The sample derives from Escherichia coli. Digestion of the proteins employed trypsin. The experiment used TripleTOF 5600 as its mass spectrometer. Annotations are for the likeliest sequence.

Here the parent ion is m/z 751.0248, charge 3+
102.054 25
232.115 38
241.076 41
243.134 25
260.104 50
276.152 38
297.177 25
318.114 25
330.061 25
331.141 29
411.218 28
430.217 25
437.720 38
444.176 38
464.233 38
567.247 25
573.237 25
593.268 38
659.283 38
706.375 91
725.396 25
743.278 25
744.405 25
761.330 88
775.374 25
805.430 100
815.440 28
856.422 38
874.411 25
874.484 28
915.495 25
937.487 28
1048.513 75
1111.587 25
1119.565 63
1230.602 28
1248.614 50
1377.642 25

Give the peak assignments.
805.43 -> y7, 706.38 -> y6, 761.33 -> b7, 1048.51 -> y9, 1119.57 -> y10, 260.10 -> b2, 1248.61 -> y11, 464.23 -> y4, 593.27 -> y5, 856.42 -> b8-H2O, 232.12 -> a2, 276.15 -> y2, 444.18 -> b4-H2O, 331.14 -> b3, 1230.60 -> y11-H2O, 102.05 -> Imm-E, 318.11 -> MEG internal, 243.13 -> IE internal, 874.41 -> b8, 1377.64 -> y12

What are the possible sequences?
C(+57.02)VAMEGLIEEANEVIESTEK [confident]

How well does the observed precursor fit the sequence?
Against the calculated m/z of 751.0205, the error is +5.8 ppm.

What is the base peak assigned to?
It is y7 at m/z 805.430: the last 7 residues (VIESTEK), charge 1+.